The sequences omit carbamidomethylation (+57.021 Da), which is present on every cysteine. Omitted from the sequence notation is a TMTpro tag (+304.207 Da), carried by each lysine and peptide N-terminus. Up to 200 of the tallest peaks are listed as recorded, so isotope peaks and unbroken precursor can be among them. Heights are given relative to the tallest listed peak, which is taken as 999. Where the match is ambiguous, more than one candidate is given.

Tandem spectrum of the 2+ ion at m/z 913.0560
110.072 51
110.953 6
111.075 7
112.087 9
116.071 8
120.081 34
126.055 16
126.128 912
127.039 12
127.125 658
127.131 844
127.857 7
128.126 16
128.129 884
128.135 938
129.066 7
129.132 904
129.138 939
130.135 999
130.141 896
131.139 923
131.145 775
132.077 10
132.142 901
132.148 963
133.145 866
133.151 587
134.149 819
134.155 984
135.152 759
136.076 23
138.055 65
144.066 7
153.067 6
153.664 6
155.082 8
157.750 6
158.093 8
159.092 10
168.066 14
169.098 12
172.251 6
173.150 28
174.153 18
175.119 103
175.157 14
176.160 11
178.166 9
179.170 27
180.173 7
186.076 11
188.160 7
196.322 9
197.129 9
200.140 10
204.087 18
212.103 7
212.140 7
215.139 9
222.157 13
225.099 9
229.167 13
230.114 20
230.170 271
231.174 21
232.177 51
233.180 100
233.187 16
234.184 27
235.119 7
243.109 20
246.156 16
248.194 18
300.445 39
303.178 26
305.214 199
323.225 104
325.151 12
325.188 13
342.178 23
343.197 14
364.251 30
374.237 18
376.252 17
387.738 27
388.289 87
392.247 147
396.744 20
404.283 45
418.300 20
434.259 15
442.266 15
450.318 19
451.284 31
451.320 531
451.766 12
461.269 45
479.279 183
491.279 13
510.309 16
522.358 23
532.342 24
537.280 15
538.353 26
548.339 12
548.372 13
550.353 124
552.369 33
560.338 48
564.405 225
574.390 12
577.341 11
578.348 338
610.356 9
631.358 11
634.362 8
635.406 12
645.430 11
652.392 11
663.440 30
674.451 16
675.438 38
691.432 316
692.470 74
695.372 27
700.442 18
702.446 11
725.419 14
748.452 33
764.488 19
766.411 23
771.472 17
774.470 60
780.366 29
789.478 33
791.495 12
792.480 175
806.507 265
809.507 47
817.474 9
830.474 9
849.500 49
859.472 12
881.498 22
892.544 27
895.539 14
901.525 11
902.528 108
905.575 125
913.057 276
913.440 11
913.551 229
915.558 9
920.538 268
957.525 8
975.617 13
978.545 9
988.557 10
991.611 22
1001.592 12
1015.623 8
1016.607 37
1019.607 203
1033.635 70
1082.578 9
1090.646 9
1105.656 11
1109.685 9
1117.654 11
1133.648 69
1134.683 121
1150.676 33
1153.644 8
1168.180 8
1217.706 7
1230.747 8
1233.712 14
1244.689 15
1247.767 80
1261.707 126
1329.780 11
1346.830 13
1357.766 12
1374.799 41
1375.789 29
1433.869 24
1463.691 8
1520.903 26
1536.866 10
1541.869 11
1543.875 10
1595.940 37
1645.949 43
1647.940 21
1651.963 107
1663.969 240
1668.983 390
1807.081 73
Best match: SSVLTQVNQLK - 99%
Chemical formula: C68[13C]14H143N17[15N]4O24
Theoretical neutral mass: 1824.0966 Da
Explained intensity: 86%
Bond coverage: 10 of 10
Species: Homo sapiens
Precursor neutral mass: 1824.097 Da
Residues the ladder does not order: none
Explained peaks: 130.135 is tag reporter, 134.155 is tag reporter, 132.148 is tag reporter, 129.138 is tag reporter, 128.135 is tag reporter, 131.139 is tag reporter, 126.128 is tag reporter, 129.132 is tag reporter, 132.142 is tag reporter, 130.141 is tag reporter, 128.129 is tag reporter, 133.145 is tag reporter, 127.131 is tag reporter, 134.149 is tag reporter, 131.145 is tag reporter, 135.152 is tag reporter, 127.125 is tag reporter, 133.151 is tag reporter, 451.320 is y1+, 578.348 is b3+, 691.432 is b4+, 913.057 is p++, 920.538 is b6+, 806.507 is y4+, 913.551 is p++ isotope, 564.405 is y2+, 1019.607 is b7+, 305.214 is tag ion, 479.279 is b2+, 792.480 is b5+, 392.247 is b1+, 1261.707 is b9+, 905.575 is y5+, 550.353 is a3+, 1134.683 is y7+, 902.528 is b6-H2O+, 1247.767 is y8+, 692.470 is y3+, 1033.635 is y6+, 1133.648 is b8+, 774.470 is b5-H2O+, 560.338 is b3-H2O+, 461.269 is b2-H2O+, 1374.799 is b10+, 675.438 is y3-NH3+, 1016.607 is y6-NH3+, 789.478 is y4-NH3+, 451.284 is a2+, 364.251 is a1+, 663.440 is a4+, 892.544 is a6+, 1433.869 is y10+, 342.178 is internal-QVN, 991.611 is a7+, 230.114 is internal-TQ, 243.109 is internal-NQ, 764.488 is a5+, 128.126 is tag reporter, 674.451 is y3-H2O+, 1244.689 is b9-NH3+, 442.266 is internal-VLTQ, 343.197 is internal-LTQ, 1233.712 is a9+, 325.188 is internal-LTQ-H2O, 1346.830 is y9+, 1001.592 is b7-H2O+, 1357.766 is b10-NH3+, 1117.654 is y7-NH3+, 1105.656 is a8+, 197.129 is internal-LT-H2O, 215.139 is internal-LT, 1230.747 is y8-NH3+, 212.103 is internal-TQ-H2O

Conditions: The sample was obtained from Homo sapiens. For digestion, trypsin was used. Instrument = Q Exactive HF-X. Fragment m/z values are singly charged equivalents where a charge could be assigned, and as recorded otherwise.